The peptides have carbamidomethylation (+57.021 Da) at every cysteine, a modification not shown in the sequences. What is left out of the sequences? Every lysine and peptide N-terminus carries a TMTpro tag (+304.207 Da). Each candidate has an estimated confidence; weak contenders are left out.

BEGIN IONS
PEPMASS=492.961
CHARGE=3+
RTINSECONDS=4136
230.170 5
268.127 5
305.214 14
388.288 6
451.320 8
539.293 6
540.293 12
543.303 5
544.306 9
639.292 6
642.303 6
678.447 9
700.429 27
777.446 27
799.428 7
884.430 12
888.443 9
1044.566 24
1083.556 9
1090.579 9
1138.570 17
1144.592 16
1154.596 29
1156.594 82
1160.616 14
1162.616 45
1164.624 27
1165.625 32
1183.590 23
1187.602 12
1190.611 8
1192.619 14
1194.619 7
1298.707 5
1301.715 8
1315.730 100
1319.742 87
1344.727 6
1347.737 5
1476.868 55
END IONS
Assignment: no confident match
Neutral mass: 1475.861 Da

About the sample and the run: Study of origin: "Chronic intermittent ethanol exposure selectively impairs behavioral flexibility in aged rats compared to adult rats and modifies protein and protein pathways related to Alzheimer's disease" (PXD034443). The sample under study is from Rattus norvegicus. Sample details: material: hippocampus; time: aged (70 weeks old at start); tmt mix: ethanol gavage and water gavage rats; fraction: 14. The protease used was trypsin. The experiment used Q Exactive HF as its mass spectrometer.